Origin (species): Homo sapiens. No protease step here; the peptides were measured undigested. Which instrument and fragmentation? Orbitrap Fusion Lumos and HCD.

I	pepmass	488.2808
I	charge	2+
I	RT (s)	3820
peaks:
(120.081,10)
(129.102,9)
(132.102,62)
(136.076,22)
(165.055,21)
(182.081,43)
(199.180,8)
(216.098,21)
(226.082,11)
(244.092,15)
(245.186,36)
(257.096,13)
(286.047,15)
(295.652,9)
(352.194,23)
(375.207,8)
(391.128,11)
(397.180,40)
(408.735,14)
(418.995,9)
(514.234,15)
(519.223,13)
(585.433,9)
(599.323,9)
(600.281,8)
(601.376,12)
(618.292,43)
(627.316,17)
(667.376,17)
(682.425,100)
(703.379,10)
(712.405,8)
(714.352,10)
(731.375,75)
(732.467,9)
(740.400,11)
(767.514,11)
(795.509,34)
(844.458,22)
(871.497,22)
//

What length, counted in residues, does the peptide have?
A total of 8 residues.

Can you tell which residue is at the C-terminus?
L/I = leucine or isoleucine.

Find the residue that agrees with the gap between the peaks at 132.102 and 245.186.
That is a gap of 113.084, so it matches leucine or isoleucine (L/I) (residue mass 113.084).

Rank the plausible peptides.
{"NEM(+15.99)KVLLI": 0.99}

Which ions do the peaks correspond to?
731.375	b6
132.102	y1
618.292	b5
245.186	y2
844.458	b7
216.098	a2
667.376	b6-CH4SO
244.092	b2
519.223	b4
391.128	b3
226.082	b2-H2O
703.379	a6
714.352	b6-NH3
732.467	y6
585.433	y5
600.281	b5-H2O
375.207	internal M(+15.99)KV

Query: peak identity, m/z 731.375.
Assignment for m/z 731.375: b6, i.e. the first 6 residues (NEMKVL), charge 1+.

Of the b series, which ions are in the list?
b2, b3, b4, b5, b6 and b7.

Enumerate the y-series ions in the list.
y1, y2, y5 and y6.

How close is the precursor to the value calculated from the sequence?
The calculated m/z is 488.2808, so the error is 0.0 ppm.